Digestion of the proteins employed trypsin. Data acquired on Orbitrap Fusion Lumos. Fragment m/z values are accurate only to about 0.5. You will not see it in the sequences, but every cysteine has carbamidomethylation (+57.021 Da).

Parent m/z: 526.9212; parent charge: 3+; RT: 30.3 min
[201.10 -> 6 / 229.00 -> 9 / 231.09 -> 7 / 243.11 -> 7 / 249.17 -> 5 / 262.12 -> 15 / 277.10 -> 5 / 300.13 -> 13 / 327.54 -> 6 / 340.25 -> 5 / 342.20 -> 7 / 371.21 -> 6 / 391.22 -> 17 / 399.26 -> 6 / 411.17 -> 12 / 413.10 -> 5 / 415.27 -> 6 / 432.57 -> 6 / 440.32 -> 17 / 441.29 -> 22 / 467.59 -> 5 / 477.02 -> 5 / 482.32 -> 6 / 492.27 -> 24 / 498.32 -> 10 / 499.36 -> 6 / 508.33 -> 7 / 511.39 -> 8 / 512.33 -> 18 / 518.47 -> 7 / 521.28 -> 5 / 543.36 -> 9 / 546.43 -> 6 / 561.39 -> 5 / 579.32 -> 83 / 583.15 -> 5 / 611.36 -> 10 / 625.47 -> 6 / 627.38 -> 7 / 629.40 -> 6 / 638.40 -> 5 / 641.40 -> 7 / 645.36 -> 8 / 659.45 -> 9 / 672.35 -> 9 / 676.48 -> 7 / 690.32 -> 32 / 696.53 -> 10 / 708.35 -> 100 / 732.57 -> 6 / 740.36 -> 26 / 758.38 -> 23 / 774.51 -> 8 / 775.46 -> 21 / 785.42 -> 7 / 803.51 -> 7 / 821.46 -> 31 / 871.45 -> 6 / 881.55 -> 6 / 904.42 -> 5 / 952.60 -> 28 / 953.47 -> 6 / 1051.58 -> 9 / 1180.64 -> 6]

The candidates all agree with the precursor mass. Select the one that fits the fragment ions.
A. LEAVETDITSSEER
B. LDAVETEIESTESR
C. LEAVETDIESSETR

Option B: LDAVETEIESTESR.

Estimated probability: 0.99
Labelled peaks: a2 201.10, b2 229.00, y2 262.12, b3 300.13, y3 391.22, b4 399.26, y7(2+) 411.17, y4 492.27, y5 579.32, b6-H2O 611.36, b6 629.40, b12(2+) 659.45, y6-H2O 690.32, y6 708.35, b7-H2O 740.36, b7 758.38, y7 821.46, b8 871.45, y9 1051.58, y10 1180.64